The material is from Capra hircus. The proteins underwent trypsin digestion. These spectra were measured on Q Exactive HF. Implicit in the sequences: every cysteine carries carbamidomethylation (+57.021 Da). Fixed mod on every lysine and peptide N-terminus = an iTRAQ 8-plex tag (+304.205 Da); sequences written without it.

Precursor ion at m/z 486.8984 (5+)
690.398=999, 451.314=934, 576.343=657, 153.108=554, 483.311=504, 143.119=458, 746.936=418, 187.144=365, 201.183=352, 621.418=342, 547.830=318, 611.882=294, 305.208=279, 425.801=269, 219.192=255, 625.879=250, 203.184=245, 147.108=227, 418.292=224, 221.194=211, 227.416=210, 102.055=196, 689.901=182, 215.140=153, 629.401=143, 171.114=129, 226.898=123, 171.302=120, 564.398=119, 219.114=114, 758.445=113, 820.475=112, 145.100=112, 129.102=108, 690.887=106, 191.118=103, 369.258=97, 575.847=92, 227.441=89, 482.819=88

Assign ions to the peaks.
451.31 (y1), 564.40 (y2), 621.42 (y3), 418.29 (b1), 425.80 (b2²⁺), 483.31 (b3²⁺), 547.83 (b4²⁺), 576.34 (b5²⁺), 625.88 (b6²⁺), 690.40 (b7²⁺), 746.94 (b8²⁺), 820.48 (b9²⁺), 102.06 (immonium E), 305.21 (whole tag)

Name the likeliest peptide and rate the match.
LKDEGVELFAVGIK (confidence 0.99)

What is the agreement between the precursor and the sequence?
That is an error of -4.3 ppm, since the calculated m/z is 486.9005.